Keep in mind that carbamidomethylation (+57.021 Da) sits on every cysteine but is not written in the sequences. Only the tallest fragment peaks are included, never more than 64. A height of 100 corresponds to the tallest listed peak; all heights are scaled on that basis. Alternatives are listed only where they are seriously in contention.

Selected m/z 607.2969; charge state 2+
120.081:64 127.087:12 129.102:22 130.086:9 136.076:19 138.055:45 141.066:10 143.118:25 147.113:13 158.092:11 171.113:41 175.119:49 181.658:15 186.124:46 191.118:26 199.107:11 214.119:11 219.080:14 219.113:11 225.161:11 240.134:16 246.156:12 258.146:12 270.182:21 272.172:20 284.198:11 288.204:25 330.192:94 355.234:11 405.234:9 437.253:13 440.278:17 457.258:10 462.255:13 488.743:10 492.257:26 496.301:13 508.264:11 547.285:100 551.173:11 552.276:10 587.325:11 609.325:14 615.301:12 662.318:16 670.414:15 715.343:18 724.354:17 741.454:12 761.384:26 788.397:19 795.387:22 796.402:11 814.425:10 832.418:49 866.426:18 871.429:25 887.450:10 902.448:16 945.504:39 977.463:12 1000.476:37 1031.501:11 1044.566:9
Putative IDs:
  NVEGVYDVYR [very strong]
Mods: none
Monoisotopic mass: 1212.5775 Da
Bond coverage: 7 of 9
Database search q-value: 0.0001
Protein match: Bifunctional (p)ppGpp synthase/hydrolase RelA (relA, P9WHG9)
Location: 724-733
Measured neutral mass: 1212.579 Da
Peak identities: y_1 = 175.119, y_3 = 437.253, y_4 = 552.276, y_5 = 715.343, y_6 = 814.425, y_7 = 871.429, y_8 = 1000.476, b_2 = 214.119, b_6 = 662.318, y_1-17 = 158.092, y_6-18 = 796.402, a_2 = 186.124, imm Y = 136.076
Probably mixed in: FAQAADFSVEK [z=2] - y_1 = 147.113, b_2 = 219.113, y_4 = 462.255, y_5 = 609.325, y_6 = 724.354, y_7 = 795.387, y_8 = 866.426

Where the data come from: Taxon: Mycobacterium tuberculosis H37Rv. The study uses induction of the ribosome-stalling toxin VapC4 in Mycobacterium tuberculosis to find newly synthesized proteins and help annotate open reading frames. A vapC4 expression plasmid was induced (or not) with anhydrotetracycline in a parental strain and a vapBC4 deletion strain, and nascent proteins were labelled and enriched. The protease used was trypsin. Mass spectrometer used: Orbitrap Eclipse.